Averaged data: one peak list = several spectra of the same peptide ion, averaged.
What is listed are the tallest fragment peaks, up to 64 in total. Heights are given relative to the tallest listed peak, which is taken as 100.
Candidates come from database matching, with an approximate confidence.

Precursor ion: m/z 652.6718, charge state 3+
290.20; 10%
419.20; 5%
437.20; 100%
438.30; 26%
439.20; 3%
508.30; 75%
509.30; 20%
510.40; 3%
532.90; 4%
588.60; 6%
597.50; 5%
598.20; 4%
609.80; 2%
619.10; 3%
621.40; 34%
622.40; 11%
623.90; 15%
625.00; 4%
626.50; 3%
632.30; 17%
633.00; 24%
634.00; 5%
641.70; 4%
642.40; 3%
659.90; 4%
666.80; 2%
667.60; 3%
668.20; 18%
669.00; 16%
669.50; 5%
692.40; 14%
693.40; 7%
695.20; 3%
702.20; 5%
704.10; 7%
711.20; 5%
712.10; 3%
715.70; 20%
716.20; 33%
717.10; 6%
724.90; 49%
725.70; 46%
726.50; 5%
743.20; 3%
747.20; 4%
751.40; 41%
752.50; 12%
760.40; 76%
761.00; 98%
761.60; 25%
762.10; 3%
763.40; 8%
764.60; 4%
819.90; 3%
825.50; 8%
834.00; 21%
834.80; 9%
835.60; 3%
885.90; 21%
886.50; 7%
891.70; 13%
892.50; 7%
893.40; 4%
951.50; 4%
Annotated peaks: y2 = 290.20; y3 = 437.20; y4 = 508.30; y5 = 621.40; y6 = 692.40; y7 = 763.40; y16^2+ = 885.90; b6 = 642.40; b9 = 951.50; b10^2+ = 532.90; b11^2+ = 597.50; b12^2+ = 633.00; b13^2+ = 668.20; b14^2+ = 724.90; b15^2+ = 760.40; b16^2+ = 834.00; b17^2+ = 891.70; y3-18 = 419.20; b14-18^2+ = 716.20; b15-18^2+ = 751.40; b12-18^2+ or y17^3+ = 623.90; y3 13C = 438.30; y4 13C = 509.30; y5 13C = 622.40; y6 13C = 693.40; y7 13C = 764.60
Shortlist:
  SVC(cam)SAHPLVIEAALAFDR, very strong, 99%
Modifications: carbamidomethylation on C3; Theoretical neutral mass: 1954.9935 Da; Matched intensity: 63%; Taxon: Escherichia coli

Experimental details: Sample from Escherichia coli. Fragmentation technique: CID. Expect fragment mass errors of up to 0.5 m/z.